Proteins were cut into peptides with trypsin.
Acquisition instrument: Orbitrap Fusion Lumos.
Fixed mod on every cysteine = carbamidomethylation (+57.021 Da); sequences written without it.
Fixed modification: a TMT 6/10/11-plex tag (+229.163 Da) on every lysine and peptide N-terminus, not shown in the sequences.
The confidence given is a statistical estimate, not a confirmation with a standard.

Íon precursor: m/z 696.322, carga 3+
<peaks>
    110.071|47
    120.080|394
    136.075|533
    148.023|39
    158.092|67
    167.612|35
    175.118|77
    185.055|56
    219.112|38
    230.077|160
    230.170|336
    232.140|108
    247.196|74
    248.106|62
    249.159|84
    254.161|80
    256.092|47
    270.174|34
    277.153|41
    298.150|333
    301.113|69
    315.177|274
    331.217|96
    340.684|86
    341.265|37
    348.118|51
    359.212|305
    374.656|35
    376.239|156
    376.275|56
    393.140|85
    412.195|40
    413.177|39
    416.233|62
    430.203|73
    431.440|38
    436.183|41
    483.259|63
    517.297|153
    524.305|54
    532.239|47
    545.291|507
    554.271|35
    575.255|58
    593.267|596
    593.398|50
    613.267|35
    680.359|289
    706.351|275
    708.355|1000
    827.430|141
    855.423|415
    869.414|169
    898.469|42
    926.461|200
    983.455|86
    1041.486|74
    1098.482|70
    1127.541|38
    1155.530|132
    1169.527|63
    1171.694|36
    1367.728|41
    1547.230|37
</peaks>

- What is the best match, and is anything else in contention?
  EWYFANNYIYDM[+15.9949]GR (confidence 98%)

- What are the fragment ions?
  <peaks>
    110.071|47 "?"
    120.080|394 "imm F"
    136.075|533 "imm Y"
    148.023|39 "?"
    158.092|67 "y1-NH3+"
    167.612|35 "?"
    175.118|77 "y1+"
    185.055|56 "?"
    219.112|38 "int FA"
    230.077|160 "?"
    230.170|336 "intact tag"
    232.140|108 "y2+"
    247.196|74 "?"
    248.106|62 "?"
    249.159|84 "int YI-CO"
    254.161|80 "?"
    256.092|47 "?"
    270.174|34 "?"
    277.153|41 "int YI"
    298.150|333 "?"
    301.113|69 "?"
    315.177|274 "y3-CH4SO+"
    331.217|96 "a1+"
    340.684|86 "?"
    341.265|37 "?"
    348.118|51 "?"
    359.212|305 "b1+"
    374.656|35 "?"
    376.239|156 "?"
    376.275|56 "?"
    393.140|85 "?"
    412.195|40 "?"
    413.177|39 "?"
    416.233|62 "?"
    430.203|73 "y4-CH4SO+"
    431.440|38 "?"
    436.183|41 "?"
    483.259|63 "?"
    517.297|153 "a2+"
    524.305|54 "?"
    532.239|47 "?"
    545.291|507 "b2+"
    554.271|35 "?"
    575.255|58 "?"
    593.267|596 "y5-CH4SO+"
    593.398|50 "?"
    613.267|35 "?"
    680.359|289 "a3+"
    706.351|275 "y6-CH4SO+"
    708.355|1000 "b3+"
    827.430|141 "a4+"
    855.423|415 "b4+"
    869.414|169 "y7-CH4SO+"
    898.469|42 "a5+"
    926.461|200 "b5+"
    983.455|86 "y8-CH4SO+"
    1041.486|74 "?"
    1098.482|70 "?"
    1127.541|38 "?"
    1155.530|132 "?"
    1169.527|63 "?"
    1171.694|36 "?"
    1367.728|41 "?"
    1547.230|37 "?"
</peaks>

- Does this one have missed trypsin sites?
  None present.

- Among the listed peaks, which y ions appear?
  y1 and y2.